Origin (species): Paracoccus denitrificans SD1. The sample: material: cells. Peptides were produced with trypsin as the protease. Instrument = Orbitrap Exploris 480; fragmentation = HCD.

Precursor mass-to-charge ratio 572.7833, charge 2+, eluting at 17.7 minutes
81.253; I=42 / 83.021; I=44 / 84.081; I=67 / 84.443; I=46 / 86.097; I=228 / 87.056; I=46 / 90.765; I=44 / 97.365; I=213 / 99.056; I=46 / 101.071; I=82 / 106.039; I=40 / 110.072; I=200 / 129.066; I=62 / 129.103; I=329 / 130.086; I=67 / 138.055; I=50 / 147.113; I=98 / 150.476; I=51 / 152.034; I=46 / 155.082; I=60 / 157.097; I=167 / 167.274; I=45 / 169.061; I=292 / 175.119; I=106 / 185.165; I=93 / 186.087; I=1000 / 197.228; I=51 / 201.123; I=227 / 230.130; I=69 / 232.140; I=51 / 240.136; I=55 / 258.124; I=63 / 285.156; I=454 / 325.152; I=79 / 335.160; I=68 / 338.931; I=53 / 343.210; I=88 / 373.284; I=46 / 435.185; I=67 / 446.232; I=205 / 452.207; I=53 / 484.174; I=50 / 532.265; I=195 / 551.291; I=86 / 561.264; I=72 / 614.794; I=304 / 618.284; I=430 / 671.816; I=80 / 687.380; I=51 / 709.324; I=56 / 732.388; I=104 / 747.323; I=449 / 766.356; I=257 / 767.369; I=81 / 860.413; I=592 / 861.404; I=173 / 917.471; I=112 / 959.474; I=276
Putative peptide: GQVLEGDEAAR (99%)
Modified residues: none
Monoisotopic mass: 1143.5520 Da
Cleavages seen: 7 of 10
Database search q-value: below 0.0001
Protein: Flavin-dependent thymidylate synthase (thyX, A1B0K1)
Residues: 161-171
Precursor neutral mass: 1143.552 Da
Order not fixed by the main ion series: G1-Q2, E8-A10
Identified fragments: 86.097: imm. L/I, 101.071: imm. Q, 169.061: b2-NH3, 175.119: y1, 186.087: b2, 285.156: b3, 446.232: y4, 561.264: y5, 618.284: y6, 747.323: y7, 860.413: y8, 959.474: y9